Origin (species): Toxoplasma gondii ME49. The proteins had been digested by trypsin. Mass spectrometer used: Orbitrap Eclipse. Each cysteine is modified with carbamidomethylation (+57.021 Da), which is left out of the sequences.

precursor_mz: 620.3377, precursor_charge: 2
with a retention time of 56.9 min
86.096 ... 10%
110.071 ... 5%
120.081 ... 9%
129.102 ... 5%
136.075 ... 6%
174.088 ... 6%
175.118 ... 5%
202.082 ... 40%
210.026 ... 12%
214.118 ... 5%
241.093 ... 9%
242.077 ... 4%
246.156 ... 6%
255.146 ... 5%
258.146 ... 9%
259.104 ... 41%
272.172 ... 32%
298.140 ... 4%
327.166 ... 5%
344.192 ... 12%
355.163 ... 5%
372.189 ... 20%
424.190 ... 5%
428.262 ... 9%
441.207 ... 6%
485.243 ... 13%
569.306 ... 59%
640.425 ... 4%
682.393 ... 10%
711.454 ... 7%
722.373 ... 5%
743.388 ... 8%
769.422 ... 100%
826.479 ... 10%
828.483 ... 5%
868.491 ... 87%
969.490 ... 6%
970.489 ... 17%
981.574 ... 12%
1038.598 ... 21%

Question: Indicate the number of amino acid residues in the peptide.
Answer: Length: 12 residues.

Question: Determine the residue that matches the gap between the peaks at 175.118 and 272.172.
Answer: The separation is 97.054, consistent with proline (P) at residue mass 97.053.

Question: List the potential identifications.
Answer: NSGLVSLPAEPR (confidence 99%)

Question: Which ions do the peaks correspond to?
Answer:
immonium L/I	86.10
a2+	174.09
y1+	175.12
b2+	202.08
b3-H2O+	241.09
b3-NH3+	242.08
y2-NH3+	255.15
internal-SGL	258.15
b3+	259.10
y2+	272.17
internal-PAE	298.14
a4+	344.19
b4-NH3+	355.16
b4+	372.19
y5+	569.31
y6+	682.39
y7+	769.42
y8+	868.49
y9+	981.57
y10+	1038.60

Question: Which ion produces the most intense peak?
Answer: The annotation at m/z 769.422 is y7+, which stands for the last 7 residues (SLPAEPR), charge 1+.